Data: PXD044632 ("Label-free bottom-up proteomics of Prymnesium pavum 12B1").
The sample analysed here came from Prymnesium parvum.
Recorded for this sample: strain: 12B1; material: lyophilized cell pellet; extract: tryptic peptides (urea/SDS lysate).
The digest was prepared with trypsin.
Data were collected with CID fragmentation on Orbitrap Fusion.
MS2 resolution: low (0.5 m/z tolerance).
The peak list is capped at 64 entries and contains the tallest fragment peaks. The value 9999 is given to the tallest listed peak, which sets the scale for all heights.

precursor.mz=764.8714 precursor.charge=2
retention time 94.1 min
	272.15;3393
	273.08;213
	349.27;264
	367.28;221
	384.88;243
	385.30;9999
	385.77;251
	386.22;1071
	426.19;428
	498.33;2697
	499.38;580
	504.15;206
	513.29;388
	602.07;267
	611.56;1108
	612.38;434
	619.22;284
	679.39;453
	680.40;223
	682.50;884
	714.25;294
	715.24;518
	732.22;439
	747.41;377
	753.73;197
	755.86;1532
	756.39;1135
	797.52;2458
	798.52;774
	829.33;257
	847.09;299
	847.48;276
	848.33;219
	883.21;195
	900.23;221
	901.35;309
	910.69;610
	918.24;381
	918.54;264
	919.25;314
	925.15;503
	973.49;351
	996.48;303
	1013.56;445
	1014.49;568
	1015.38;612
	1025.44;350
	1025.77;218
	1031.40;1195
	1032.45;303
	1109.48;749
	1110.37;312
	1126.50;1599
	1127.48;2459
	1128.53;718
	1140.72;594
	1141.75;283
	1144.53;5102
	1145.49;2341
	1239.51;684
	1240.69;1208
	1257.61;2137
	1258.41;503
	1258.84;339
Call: GNGC[+57.0215]DDIDALILPR, 99%
PTMs: carbamidomethylation on C4
Chemical formula: C63H105N19O23S
Calculated monoisotopic mass: 1527.7351 Da
Error: -4.5 ppm
Bonds covered: 10 of 13
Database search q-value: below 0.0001
Protein: Glutathione peroxidase (AB1Y20_021876, A0AB34JJK8)
Position in protein: 88-101
Stretches of unproven order: G1-N2, G3-C4, P13-R14
Ions assigned: 385.30 -> y3 | 1144.53 -> b11 | 272.15 -> y2 | 498.33 -> y4 | 1127.48 -> b11-17 | 797.52 -> y7 | 1145.49 -> b11+i | 1257.61 -> b12 | 1126.50 -> b11-18 | 755.86 -> precursor-18^2 | 1240.69 -> b12-17 | 1031.40 -> b10 | 611.56 -> y5 | 682.50 -> y6 | 798.52 -> y7+i | 1128.53 -> b11-17+i | 1239.51 -> b12-18 | 910.69 -> y8 | 1140.72 -> y10 | 499.38 -> y4+i | 1014.49 -> b10-17 | 715.24 -> b7-17 | 679.39 -> y12^2 | 732.22 -> b7 | 612.38 -> y5+i | 513.29 -> y9^2 | 918.24 -> b9 | 901.35 -> b9-17 | 1032.45 -> b10+i | 714.25 -> b7-18 | 619.22 -> b6 | 1141.75 -> y10+i | 829.33 -> b8-18 | 367.28 -> y3-18 | 1025.77 -> y9 | 504.15 -> b5